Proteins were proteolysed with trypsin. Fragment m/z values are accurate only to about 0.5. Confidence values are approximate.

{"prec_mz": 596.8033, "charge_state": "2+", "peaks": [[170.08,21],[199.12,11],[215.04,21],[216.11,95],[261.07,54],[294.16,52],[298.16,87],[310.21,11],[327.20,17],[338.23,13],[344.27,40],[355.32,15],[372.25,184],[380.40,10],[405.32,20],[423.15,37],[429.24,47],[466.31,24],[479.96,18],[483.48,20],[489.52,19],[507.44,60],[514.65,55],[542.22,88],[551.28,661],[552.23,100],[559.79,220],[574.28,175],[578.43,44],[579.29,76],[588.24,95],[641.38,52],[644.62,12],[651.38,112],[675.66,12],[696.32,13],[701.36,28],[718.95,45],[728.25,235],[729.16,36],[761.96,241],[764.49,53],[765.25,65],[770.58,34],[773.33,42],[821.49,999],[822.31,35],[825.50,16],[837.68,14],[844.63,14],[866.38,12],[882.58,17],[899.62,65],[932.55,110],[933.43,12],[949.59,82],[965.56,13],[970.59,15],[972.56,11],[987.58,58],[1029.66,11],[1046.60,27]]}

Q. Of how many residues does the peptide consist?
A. Its length is 9 residues.

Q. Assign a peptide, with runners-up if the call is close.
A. [+57.0215]-WQGLVEEFK, probability 90%

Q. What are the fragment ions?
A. 821.49 [y7], 372.25 [b2], 651.38 [y5], 932.55 [y8-NH3], 216.11 [a1], 542.22 [b4], 949.59 [y8], 899.62 [b7], 764.49 [y6], 641.38 [b5], 294.16 [y2], 429.24 [b3], 344.27 [a2], 423.15 [y3], 822.31 [y7 iso1], 1046.60 [b8], 466.31 [y8-H2O 2+], 933.43 [y8-NH3 iso1]

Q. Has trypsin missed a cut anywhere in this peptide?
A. None.

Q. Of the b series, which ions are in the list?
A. b2, b3, b4, b5, b7 and b8.

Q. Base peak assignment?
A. You are looking at y7 at m/z 821.49, which corresponds to the last 7 residues (GLVEEFK), charge 1+.

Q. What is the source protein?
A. Threonine synthase (thrC, A0A0H3KG89), residues 4 to 12.